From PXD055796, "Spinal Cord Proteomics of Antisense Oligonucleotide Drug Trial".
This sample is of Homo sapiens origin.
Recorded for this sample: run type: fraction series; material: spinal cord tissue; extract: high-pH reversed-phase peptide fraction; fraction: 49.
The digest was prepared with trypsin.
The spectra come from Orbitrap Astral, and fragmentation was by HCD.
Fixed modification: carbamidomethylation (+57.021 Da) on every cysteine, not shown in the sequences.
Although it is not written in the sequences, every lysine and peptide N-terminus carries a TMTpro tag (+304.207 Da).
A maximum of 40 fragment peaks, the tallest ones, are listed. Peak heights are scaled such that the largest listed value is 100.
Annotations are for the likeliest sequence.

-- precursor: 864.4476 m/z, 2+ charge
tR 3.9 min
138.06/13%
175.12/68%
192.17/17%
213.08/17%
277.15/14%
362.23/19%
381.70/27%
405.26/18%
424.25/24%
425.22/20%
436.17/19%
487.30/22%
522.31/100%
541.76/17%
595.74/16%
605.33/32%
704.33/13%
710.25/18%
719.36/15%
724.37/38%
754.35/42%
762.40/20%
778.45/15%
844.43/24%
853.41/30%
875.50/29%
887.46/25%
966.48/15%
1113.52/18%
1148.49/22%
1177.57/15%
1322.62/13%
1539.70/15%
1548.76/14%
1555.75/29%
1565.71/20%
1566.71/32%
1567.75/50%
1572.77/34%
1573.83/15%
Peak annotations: [(175.12, "y1"), (522.31, "y4"), (724.37, "y6"), (762.40, "b4"), (853.41, "y7"), (875.50, "b5"), (966.48, "y8"), (1177.57, "y10-NH3"), (1322.62, "y11")]
Best hit: TQNNLESDYLAR
Reliability: very high, 99%
Alternatives: -
PTMs: only the fixed ones
Calculated monoisotopic mass: 1726.8811 Da
Matched intensity: 33%
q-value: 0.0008
From protein: Uncharacterized protein FLJ45252 (Q6ZSR9)
Position in protein: 20-31
Organism: Homo sapiens